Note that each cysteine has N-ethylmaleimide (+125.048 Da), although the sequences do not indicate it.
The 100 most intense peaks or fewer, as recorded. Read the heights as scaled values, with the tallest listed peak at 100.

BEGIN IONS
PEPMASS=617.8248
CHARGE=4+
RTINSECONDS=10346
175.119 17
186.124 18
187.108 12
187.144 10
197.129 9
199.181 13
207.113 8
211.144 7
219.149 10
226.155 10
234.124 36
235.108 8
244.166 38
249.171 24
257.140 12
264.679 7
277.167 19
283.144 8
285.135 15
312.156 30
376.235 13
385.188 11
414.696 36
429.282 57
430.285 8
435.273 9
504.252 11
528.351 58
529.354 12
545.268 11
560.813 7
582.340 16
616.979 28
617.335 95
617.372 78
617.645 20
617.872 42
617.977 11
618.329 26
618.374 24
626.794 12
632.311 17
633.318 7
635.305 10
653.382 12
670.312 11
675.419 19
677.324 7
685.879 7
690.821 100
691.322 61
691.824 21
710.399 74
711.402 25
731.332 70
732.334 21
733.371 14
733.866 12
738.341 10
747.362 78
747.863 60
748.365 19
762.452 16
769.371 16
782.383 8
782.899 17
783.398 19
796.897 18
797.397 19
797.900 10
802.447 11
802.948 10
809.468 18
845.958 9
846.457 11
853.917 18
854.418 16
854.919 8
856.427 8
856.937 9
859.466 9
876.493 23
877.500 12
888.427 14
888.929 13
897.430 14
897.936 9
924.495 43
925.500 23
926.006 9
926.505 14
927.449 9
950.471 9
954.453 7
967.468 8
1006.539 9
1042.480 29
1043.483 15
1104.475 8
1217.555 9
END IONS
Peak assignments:
y2 +PK	244.166
y4 +GK	429.282
y5 +V	528.351
y5 2+	264.679
y6 +F	675.419
y7 +S	762.452
y8 +N	876.493
b2 +[Delta:H(2)C(2)]-IH	277.167
b3 +V	376.235
b6 +NYE	782.383
b10 2+	626.794
b11 2+ +Q	690.821
b12 2+ +L	747.362
b13 2+ +V	796.897
b14 2+ +N	853.917
b15 2+ +S	897.430
y2-H2O	226.155
y8-NH3	859.466
b15-H2O 2+	888.427
a2	249.171
y4 M+1	430.285
y5 M+1	529.354
b11 2+ M+1	691.322
b11 2+ M+2	691.824
b12 2+ M+1	747.863
b12 2+ M+2	748.365
b13 2+ M+1	797.397
b13 2+ M+2	797.900
b14 2+ M+1	854.418
b14 2+ M+2	854.919
y8 M+1	877.500
b15-H2O 2+ M+1	888.929
b15 2+ M+1	897.936
Sequence: [Delta:H(2)C(2)]-IHVNYEFAHDQLVNSFVGKPK
Confidence: 0.85
Could also be: other - 0.15
Mods: an acetaldehyde adduct on the N-terminus; Calculated mass: 2467.2648 Da; Precursor error: +2.1 ppm; Explained intensity: 40%; Backbone bonds with an ion: 12 of 20; From protein: Glucosidase II subunit alpha (GCS2alpha, Q7KMM4); Position in protein: 842-862; Organism: Drosophila melanogaster; Precursor neutral mass: 2467.270 Da; Order not fixed by the main ion series: I1-H2, N4-E6, F7-D10, G18-K19, P20-K21

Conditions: Source species: Drosophila melanogaster. Experimental condition: strain: S2R+; material: cells; genotype: control knockdown (lacZ dsRNA). Enzyme: trypsin. Note that the data were acquired on Q Exactive Plus with HCD fragmentation.